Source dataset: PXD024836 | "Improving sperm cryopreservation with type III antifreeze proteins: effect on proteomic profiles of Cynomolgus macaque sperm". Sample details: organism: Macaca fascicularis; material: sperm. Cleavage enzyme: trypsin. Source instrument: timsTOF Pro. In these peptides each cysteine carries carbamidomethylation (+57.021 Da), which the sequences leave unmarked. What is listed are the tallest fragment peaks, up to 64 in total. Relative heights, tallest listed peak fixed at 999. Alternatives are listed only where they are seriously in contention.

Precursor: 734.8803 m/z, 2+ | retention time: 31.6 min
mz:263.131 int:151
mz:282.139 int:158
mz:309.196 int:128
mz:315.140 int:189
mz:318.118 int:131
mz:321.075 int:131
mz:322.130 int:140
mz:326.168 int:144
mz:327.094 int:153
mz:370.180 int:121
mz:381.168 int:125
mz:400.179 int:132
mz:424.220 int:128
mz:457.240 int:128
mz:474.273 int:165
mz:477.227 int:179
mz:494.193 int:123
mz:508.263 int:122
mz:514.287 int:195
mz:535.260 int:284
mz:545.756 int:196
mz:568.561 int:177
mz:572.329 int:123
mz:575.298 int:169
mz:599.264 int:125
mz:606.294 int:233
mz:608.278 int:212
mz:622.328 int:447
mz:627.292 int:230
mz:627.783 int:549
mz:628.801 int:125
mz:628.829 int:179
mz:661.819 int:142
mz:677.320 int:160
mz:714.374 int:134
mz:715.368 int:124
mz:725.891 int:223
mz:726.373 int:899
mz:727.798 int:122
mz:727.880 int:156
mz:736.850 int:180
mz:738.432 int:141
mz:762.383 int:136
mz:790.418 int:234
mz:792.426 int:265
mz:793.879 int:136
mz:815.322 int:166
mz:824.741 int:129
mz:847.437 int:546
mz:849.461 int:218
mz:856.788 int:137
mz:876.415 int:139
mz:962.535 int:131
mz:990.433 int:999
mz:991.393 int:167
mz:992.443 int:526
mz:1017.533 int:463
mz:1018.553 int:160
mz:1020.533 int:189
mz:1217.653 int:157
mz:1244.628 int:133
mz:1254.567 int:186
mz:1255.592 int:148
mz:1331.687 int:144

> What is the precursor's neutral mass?
The m/z less the proton mass (1.00728), all multiplied by 2, is 1467.746 Da.

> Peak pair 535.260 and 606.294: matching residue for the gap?
For a gap of 71.034, the match is alanine (A), with residue mass 71.037.

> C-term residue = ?
R = arginine.

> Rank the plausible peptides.
HGGSLGLGLAAMGTAR (prob. 99%)

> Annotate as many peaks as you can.
424.220 y9^2+; 535.260 y5; 606.294 y6; 622.328 b7; 628.829 y14-H2O^2+; 677.320 y7; 726.373 p-NH3^2+; 790.418 y8; 792.426 b9; 847.437 y9; 1017.533 y11; 1217.653 y13; 1331.687 y15

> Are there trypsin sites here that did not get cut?
No.

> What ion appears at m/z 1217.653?
m/z 1217.653 is assigned as y13, that is, the last 13 residues (SLGLGLAAMGTAR), charge 1+.